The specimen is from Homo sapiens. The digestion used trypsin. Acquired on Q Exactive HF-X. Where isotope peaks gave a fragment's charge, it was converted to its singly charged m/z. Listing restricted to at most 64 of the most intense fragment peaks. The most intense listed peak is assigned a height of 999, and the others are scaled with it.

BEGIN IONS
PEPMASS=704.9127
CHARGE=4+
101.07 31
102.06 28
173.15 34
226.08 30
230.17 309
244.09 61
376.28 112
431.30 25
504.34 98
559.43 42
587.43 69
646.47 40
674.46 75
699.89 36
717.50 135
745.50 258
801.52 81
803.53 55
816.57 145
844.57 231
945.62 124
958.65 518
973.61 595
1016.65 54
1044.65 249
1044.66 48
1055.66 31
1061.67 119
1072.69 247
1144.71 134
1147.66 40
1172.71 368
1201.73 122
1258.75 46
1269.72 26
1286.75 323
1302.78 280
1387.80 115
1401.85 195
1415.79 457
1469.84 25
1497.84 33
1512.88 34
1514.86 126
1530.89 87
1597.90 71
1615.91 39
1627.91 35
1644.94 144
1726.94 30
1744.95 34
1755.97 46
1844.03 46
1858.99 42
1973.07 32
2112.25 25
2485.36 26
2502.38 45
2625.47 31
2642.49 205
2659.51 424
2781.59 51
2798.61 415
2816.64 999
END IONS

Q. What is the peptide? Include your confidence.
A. (+229.16)-K(+229.16)SAVEAQNEVTENPK(+229.16)QK(+229.16)
Confidence: very strong

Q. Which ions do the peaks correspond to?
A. imm(Q) (101.07), imm(E) (102.06), internal-NE-H2O (226.08), intact tag (230.17), internal-NE (244.09), y_1 (376.28), y_3²⁺ (431.30), y_2 (504.34), a_1 (559.43), b_1 (587.43), a_2 (646.47), b_2 (674.46), b_9-NH3²⁺ (699.89), a_3 (717.50), b_3 (745.50), a_4 (816.57), b_4 (844.57), a_5 (945.62), y_4 (958.65), b_5 (973.61), a_6 (1016.65), b_6 (1044.65), y_5-NH3 (1055.66), y_5 (1072.69), a_7 (1144.71), b_7 (1172.71), y_6 (1201.73), a_8 (1258.75), b_8-NH3 (1269.72), b_8 (1286.75), y_7 (1302.78), a_9 (1387.80), y_8 (1401.85), b_9 (1415.79), b_10-NH3 (1497.84), y_9-H2O (1512.88), b_10 (1514.86), y_9 (1530.89), b_11-H2O (1597.90), b_11 (1615.91), y_10-NH3 (1627.91), y_10 (1644.94), b_12-H2O (1726.94), b_12 (1744.95), y_11-NH3 (1755.97), y_12 (1844.03), b_13 (1858.99), y_13 (1973.07), p (2816.64)

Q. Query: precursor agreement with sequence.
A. Calculated m/z 704.9127 implies an error of +0.1 ppm.

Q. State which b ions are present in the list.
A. b1, b2, b3, b4, b5, b6, b7, b8, b9, b10, b11, b12 and b13.